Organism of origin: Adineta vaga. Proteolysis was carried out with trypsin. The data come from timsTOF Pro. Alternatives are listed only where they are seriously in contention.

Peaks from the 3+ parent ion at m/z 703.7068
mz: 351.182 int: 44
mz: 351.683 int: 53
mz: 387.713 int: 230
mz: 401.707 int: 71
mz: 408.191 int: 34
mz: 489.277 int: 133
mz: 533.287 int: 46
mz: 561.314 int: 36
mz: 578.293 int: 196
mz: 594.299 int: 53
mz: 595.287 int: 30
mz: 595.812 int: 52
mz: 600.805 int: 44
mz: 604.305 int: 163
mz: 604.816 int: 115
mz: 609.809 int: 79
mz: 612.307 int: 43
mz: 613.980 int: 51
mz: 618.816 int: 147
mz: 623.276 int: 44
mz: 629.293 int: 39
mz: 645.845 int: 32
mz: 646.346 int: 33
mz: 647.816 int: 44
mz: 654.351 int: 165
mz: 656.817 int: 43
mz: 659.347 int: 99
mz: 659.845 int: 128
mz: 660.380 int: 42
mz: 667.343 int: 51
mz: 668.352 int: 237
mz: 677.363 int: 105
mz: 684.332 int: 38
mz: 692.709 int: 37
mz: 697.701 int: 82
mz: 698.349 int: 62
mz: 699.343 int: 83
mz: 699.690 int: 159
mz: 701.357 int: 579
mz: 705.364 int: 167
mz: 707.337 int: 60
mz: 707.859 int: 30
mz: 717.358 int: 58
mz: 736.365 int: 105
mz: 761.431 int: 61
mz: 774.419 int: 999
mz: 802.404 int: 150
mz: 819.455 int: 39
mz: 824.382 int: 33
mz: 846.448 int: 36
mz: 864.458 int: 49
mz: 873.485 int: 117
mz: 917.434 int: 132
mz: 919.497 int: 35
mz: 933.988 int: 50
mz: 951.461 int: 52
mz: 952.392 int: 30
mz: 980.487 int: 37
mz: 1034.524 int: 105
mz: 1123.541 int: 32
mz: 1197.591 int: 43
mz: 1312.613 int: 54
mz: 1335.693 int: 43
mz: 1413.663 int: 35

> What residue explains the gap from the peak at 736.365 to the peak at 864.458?
A difference of 128.093 is observed; it matches lysine (K), residue mass 128.095.

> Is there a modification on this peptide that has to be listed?
Yes. The peptide carries the following: deamidation on N8 and carbamidomethylation on C18.

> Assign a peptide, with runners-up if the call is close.
EINEHIKN[Deamidated]GSIVPVAVTC[Carbamidomethyl]K
Assignment confidence: high
Also possible: none

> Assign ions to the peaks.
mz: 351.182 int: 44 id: none
mz: 351.683 int: 53 id: none
mz: 387.713 int: 230 id: y7++
mz: 401.707 int: 71 id: none
mz: 408.191 int: 34 id: y3+
mz: 489.277 int: 133 id: none
mz: 533.287 int: 46 id: none
mz: 561.314 int: 36 id: none
mz: 578.293 int: 196 id: y5+
mz: 594.299 int: 53 id: none
mz: 595.287 int: 30 id: a5+
mz: 595.812 int: 52 id: none
mz: 600.805 int: 44 id: none
mz: 604.305 int: 163 id: none
mz: 604.816 int: 115 id: none
mz: 609.809 int: 79 id: b11-H2O++
mz: 612.307 int: 43 id: none
mz: 613.980 int: 51 id: none
mz: 618.816 int: 147 id: b11++
mz: 623.276 int: 44 id: b5+
mz: 629.293 int: 39 id: none
mz: 645.845 int: 32 id: none
mz: 646.346 int: 33 id: none
mz: 647.816 int: 44 id: none
mz: 654.351 int: 165 id: none
mz: 656.817 int: 43 id: none
mz: 659.347 int: 99 id: y6-H2O+
mz: 659.845 int: 128 id: b12-NH3++
mz: 660.380 int: 42 id: none
mz: 667.343 int: 51 id: none
mz: 668.352 int: 237 id: b12++
mz: 677.363 int: 105 id: y6+
mz: 684.332 int: 38 id: none
mz: 692.709 int: 37 id: none
mz: 697.701 int: 82 id: p-H2O+++
mz: 698.349 int: 62 id: none
mz: 699.343 int: 83 id: none
mz: 699.690 int: 159 id: none
mz: 701.357 int: 579 id: none
mz: 705.364 int: 167 id: none
mz: 707.337 int: 60 id: none
mz: 707.859 int: 30 id: none
mz: 717.358 int: 58 id: none
mz: 736.365 int: 105 id: b6+
mz: 761.431 int: 61 id: none
mz: 774.419 int: 999 id: y7+
mz: 802.404 int: 150 id: none
mz: 819.455 int: 39 id: none
mz: 824.382 int: 33 id: none
mz: 846.448 int: 36 id: b7-H2O+
mz: 864.458 int: 49 id: b7+
mz: 873.485 int: 117 id: y8+
mz: 917.434 int: 132 id: none
mz: 919.497 int: 35 id: none
mz: 933.988 int: 50 id: y17++
mz: 951.461 int: 52 id: none
mz: 952.392 int: 30 id: none
mz: 980.487 int: 37 id: none
mz: 1034.524 int: 105 id: none
mz: 1123.541 int: 32 id: b10+
mz: 1197.591 int: 43 id: none
mz: 1312.613 int: 54 id: none
mz: 1335.693 int: 43 id: b12+
mz: 1413.663 int: 35 id: none

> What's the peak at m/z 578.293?
m/z 578.293 is due to y5+, that is, the last 5 residues (AVTCK), charge 1+.